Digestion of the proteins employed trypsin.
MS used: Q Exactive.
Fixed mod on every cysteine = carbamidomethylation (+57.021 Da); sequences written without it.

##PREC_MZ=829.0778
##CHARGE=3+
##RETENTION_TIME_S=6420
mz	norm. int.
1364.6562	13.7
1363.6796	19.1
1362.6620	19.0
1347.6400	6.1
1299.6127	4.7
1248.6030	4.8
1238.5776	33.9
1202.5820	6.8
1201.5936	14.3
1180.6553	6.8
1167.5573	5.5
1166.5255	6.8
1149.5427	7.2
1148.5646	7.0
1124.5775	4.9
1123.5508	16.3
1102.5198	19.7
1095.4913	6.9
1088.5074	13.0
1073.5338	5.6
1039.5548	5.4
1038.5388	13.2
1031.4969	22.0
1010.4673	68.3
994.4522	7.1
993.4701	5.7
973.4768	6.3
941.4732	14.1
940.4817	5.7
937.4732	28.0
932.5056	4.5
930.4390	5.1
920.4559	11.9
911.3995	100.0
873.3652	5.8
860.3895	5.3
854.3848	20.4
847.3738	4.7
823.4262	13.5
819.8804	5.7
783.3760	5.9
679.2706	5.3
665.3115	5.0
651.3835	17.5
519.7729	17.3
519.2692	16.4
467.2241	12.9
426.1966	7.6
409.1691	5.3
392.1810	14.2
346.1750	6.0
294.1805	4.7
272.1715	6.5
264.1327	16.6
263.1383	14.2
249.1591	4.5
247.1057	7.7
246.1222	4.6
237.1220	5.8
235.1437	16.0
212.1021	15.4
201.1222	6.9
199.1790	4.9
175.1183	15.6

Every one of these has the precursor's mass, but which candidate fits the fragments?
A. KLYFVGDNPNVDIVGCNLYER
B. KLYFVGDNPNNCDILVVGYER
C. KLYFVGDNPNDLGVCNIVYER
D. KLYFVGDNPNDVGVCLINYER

KLYFVGDNPNVDIVGCNLYER, option A. Matched b and y ions per candidate: 12 for A, 6 for B, 6 for C and 8 for D.

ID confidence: 99%
Ions assigned: 911.3995 y7 | 1010.4673 y8 | 1238.5776 y10 | 937.4732 b8 | 854.3848 y6 | 1362.6620 b12 | 651.3835 b5 | 1123.5508 y9 | 175.1183 y1 | 212.1021 int(NP) | 823.4262 b7 | 467.2241 y3 | 426.1966 int(PNVD) | 1148.5646 b10